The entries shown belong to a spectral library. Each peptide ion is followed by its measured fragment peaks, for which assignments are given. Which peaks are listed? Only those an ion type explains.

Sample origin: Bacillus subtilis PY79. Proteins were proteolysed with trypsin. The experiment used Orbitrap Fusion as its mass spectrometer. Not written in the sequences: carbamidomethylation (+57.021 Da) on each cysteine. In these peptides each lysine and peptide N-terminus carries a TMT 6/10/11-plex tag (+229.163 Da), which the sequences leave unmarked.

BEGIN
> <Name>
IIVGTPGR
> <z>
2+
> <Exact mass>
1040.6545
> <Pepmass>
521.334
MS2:
158.093 (3) "y1-NH3"
175.119 (9) "y1"
230.171 (34) "whole tag"
312.168 (18) "y3-NH3"
315.261 (12) "a1"
329.194 (6) "y3"
343.256 (16) "b1"
428.345 (2) "a2"
456.340 (13) "b2"
487.265 (5) "y5"
555.409 (8) "b3"
586.334 (8) "y6"
612.431 (13) "b4"
685.484 (7) "a5"
695.469 (3) "b5-H2O"
699.419 (21) "y7"
713.480 (13) "b5"
1041.666 (100) "prec"
END
Confidence in the match: 0.99

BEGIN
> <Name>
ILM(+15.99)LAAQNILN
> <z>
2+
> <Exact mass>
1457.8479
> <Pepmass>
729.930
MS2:
133.061 (13) "y1"
230.171 (72) "whole tag"
246.145 (11) "y2"
315.261 (15) "a1"
343.256 (31) "b1"
456.340 (22) "b2"
539.378 (16) "b3-CH4SO"
603.377 (97) "b3"
652.463 (17) "b4-CH4SO"
716.462 (100) "b4"
723.500 (35) "b5-CH4SO"
787.499 (71) "b5"
794.538 (21) "b6-CH4SO"
858.536 (47) "b6"
922.597 (14) "b7-CH4SO"
986.594 (18) "b7"
1036.642 (21) "b8-CH4SO"
1100.638 (35) "b8"
END
Confidence in the match: 0.99